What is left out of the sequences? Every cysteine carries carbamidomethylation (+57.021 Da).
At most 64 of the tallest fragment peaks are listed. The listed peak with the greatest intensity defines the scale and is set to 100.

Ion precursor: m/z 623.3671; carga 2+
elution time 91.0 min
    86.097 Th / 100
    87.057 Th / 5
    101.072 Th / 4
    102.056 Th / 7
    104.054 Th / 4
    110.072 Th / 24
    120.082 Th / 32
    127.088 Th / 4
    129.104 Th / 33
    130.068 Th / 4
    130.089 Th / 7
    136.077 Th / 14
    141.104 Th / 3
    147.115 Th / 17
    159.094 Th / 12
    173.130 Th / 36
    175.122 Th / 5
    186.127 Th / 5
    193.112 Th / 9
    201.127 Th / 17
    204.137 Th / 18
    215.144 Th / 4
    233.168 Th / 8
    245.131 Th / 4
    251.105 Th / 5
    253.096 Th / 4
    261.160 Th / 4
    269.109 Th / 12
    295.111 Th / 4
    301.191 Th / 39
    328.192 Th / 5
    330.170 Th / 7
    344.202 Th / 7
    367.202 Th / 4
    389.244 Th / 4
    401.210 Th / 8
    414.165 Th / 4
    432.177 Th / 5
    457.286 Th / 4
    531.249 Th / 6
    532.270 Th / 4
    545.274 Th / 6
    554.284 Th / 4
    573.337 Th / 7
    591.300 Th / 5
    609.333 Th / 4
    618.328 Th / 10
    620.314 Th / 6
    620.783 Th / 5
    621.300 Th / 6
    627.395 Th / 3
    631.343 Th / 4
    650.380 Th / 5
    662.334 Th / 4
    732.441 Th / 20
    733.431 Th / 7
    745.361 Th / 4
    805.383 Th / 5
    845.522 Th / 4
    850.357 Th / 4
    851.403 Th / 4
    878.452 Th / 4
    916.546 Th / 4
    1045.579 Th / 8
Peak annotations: [(86.10, "imm(L/I)"), (102.06, "imm(E)"), (120.08, "imm(F)"), (129.10, "y1-H2O+"), (130.09, "y1-NH3+"), (147.12, "y1+"), (173.13, "a2+"), (201.13, "b2+"), (245.13, "internal-PF"), (330.17, "b3+"), (344.20, "internal-PFV"), (389.24, "y3+"), (401.21, "b4+"), (457.29, "internal-IPFV"), (732.44, "y6+"), (845.52, "y7+")]
Leading candidate: SIEAIPFVIEK (prob. 99%)
Modifications: none
Precursor mass error: +14.4 ppm
Share of listed intensity explained: 49%
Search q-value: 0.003
Species: Homo sapiens
Neutral mass: 1244.720 Da

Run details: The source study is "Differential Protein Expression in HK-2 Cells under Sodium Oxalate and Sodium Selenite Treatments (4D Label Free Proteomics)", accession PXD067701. The specimen is from Homo sapiens. Recorded for this sample: strain: HK-2; material: cells. Protein digestion was performed with trypsin. For these measurements the instrument was Q Exactive and fragmentation was done by HCD.